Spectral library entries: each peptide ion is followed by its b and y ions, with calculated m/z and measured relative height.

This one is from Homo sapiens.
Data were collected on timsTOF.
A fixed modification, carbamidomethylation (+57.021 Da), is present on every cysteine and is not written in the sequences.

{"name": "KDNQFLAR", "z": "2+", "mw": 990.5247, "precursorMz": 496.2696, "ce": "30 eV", "peaks": [[863.44, 1.00, "y7"], [748.41, 0.67, "y6"], [506.31, 0.61, "y4"], [634.37, 0.59, "y5"], [246.16, 0.29, "y2"], [817.42, 0.25, "b7"], [359.24, 0.22, "y3"], [746.38, 0.14, "b6"], [244.13, 0.11, "b2"], [633.30, 0.11, "b5"], [358.17, 0.03, "b3"], [486.23, 0.03, "b4"]]}

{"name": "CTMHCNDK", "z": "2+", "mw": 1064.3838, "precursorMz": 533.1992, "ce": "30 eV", "peaks": [[536.21, 1.00, "y4"], [376.18, 0.95, "y3"], [673.27, 0.71, "y5"], [919.29, 0.59, "b7"], [690.22, 0.38, "b5"], [804.31, 0.14, "y6"]]}

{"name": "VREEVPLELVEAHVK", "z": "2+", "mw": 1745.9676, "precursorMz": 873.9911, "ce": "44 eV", "peaks": [[583.32, 1.00, "y5"], [383.24, 0.86, "y3"], [514.26, 0.86, "b4"], [1164.66, 0.68, "b10"], [385.22, 0.66, "b3"], [795.47, 0.58, "y7"], [1065.59, 0.52, "b9"], [613.33, 0.46, "b5"], [924.51, 0.46, "y8"], [454.28, 0.45, "y4"], [1233.72, 0.44, "y11"], [823.47, 0.30, "b7"], [1037.60, 0.26, "y9"], [1364.74, 0.21, "b12"], [1293.70, 0.20, "b11"], [952.51, 0.09, "b8"]]}

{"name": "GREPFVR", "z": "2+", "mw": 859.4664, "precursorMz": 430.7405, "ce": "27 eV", "peaks": [[518.31, 1.00, "y4"], [343.17, 0.62, "b3"], [587.29, 0.54, "b5"], [647.35, 0.27, "y5"], [686.36, 0.25, "b6"], [421.26, 0.23, "y3"], [214.13, 0.16, "b2"], [274.19, 0.14, "y2"], [440.23, 0.12, "b4"]]}

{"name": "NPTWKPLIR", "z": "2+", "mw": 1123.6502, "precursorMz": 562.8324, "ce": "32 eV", "peaks": [[498.34, 1.00, "y4"], [812.51, 0.47, "y6"], [626.43, 0.38, "y5"], [1010.61, 0.28, "y8"], [913.56, 0.26, "y7"], [212.10, 0.22, "b2"], [950.55, 0.14, "b8"], [401.29, 0.06, "y3"], [499.23, 0.03, "b4"], [837.46, 0.03, "b7"]]}

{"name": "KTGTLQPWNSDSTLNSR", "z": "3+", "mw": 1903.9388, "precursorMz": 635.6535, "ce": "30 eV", "peaks": [[759.37, 1.00, "y13(2+)"], [879.42, 0.85, "y8"], [629.36, 0.81, "b6"], [388.22, 0.73, "b4"], [638.80, 0.62, "y11(2+)"], [677.36, 0.60, "y6"], [726.41, 0.47, "b7"], [489.28, 0.42, "y4"], [501.30, 0.38, "b5"], [993.46, 0.31, "y9"]]}

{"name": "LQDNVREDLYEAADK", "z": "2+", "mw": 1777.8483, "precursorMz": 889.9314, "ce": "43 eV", "peaks": [[726.39, 1.00, "b6"], [404.21, 0.85, "y4"], [333.18, 0.70, "y3"], [696.32, 0.69, "y6"], [970.46, 0.51, "b8"], [1246.61, 0.51, "b10"], [1308.64, 0.48, "y11"], [533.26, 0.44, "y5"], [809.40, 0.27, "y7"]]}

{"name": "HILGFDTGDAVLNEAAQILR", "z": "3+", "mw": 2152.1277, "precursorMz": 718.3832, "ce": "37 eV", "peaks": [[671.42, 1.00, "y6"], [1027.48, 0.75, "b10"], [288.20, 0.70, "y2"], [914.51, 0.68, "y8"], [683.35, 0.60, "b6"], [800.46, 0.54, "y7"], [563.78, 0.49, "b11(2+)"], [1027.59, 0.48, "y9"], [1126.55, 0.46, "b11"], [392.70, 0.45, "b7(2+)"], [514.25, 0.43, "b10(2+)"], [568.32, 0.40, "b5"], [401.29, 0.35, "y3"], [529.35, 0.34, "y4"], [841.42, 0.33, "b8"], [600.38, 0.32, "y5"], [956.45, 0.31, "b9"], [741.86, 0.30, "b14(2+)"], [364.23, 0.28, "b3"], [685.38, 0.26, "y13(2+)"], [514.30, 0.25, "y9(2+)"], [478.73, 0.21, "b9(2+)"], [421.26, 0.20, "b4"], [1239.64, 0.19, "b12"], [784.40, 0.13, "b7"], [251.15, 0.12, "b2"], [1197.69, 0.10, "y11"]]}